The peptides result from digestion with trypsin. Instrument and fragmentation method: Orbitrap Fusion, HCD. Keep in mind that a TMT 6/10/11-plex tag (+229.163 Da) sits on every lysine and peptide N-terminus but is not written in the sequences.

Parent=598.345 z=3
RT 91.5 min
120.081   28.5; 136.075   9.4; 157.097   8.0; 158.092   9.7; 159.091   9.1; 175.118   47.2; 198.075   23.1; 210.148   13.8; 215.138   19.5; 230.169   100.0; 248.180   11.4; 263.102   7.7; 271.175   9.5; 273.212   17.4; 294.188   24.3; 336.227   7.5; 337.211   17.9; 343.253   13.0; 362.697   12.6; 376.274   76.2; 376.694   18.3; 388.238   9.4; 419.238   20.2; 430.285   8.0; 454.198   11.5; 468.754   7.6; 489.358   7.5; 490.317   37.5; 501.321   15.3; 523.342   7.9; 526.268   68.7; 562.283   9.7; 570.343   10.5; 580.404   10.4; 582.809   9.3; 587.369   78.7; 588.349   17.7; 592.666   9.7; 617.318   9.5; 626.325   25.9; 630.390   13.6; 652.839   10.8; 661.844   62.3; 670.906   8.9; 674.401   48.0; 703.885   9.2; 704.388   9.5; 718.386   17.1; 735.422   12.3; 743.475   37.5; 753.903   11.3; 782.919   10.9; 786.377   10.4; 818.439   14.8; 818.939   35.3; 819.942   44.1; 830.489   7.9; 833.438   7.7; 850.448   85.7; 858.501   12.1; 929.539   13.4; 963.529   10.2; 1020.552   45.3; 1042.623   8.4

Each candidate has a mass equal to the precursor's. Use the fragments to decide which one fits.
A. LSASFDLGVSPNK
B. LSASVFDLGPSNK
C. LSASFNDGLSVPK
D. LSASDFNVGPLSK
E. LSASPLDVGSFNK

LSASFDLGVSPNK, labeled A. How many b and y ions does each candidate match? 14 for A, 7 for B, 6 for C, 6 for D and 6 for E.

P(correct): 0.99
Assigned peaks: 120.081 = immonium F, 230.169 = intact tag, 294.188 = y3^2, 343.253 = b1, 376.274 = y1, 430.285 = b2, 490.317 = y2, 501.321 = b3, 570.343 = b4-H2O, 587.369 = y3, 588.349 = b4, 592.666 = parent-NH3^3, 674.401 = y4, 735.422 = b5, 830.489 = y6, 850.448 = b6, 963.529 = b7, 1020.552 = b8